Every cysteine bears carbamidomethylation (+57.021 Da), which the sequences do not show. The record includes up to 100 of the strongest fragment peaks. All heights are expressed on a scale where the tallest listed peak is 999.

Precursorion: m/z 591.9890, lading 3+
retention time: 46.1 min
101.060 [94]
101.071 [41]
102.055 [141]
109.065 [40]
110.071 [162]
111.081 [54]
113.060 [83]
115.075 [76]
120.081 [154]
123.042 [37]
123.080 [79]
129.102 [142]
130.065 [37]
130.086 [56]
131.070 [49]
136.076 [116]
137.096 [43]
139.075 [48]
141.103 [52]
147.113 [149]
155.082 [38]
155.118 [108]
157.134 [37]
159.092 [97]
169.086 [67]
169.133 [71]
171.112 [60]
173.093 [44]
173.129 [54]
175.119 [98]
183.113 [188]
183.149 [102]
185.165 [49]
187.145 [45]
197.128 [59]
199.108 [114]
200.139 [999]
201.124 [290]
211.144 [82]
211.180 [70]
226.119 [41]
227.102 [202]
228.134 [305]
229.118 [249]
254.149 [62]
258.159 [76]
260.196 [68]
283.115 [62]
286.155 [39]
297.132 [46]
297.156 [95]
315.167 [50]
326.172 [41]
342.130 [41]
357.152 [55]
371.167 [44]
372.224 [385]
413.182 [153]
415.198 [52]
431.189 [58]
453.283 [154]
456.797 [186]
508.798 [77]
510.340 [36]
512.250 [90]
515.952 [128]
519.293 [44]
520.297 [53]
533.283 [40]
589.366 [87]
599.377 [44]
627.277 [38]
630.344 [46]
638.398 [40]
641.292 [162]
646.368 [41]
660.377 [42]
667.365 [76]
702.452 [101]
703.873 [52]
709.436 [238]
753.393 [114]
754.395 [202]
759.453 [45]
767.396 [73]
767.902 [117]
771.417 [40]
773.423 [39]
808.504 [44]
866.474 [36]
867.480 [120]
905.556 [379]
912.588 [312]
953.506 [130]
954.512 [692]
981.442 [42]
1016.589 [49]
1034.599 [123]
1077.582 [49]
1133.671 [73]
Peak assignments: y1 147.113, y2 260.196, y3^2+ 187.145, y4 510.340, y5 638.398, y6 709.436, y7 808.504, y8 905.556, y8^2+ 453.283, y9 1034.599, y10 1133.671, y11^2+ 660.377, y13^2+ 773.423, y13^3+ 515.952, b2 229.118, b3 326.172, b5 641.292, y1-H2O 129.102, y1-NH3 130.086, y9-H2O 1016.589, y9-H2O^2+ 508.798, a2 201.124, internal DPE 342.130, internal PEW 413.182, internal EWV 415.198, internal PEWV 512.250, internal PVAQH 533.283, internal PVAQHL 646.368, Imm-Q 101.071, Imm-E 102.055, Imm-H 110.071, Imm-W 159.092
Sequences that fit:
- IDPEWVEPVAQHLIK | very strong
Modifications: none
Monoisotopic mass: 1772.9461 Da
Mass error: -0.5 ppm
Intensity explained: 32%
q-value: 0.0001
Residues whose order the peaks leave open: I1-D2
Likely also present: NISLSFFPGAK (2+, m/z 590.82): b2 228.134, b3 315.167, y4 372.224, y5 519.293, y7 753.393, y8 866.474, y9 953.506

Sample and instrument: The proteins were cleaved with trypsin. Precursors were fragmented using HCD; instrument: Orbitrap Exploris 480.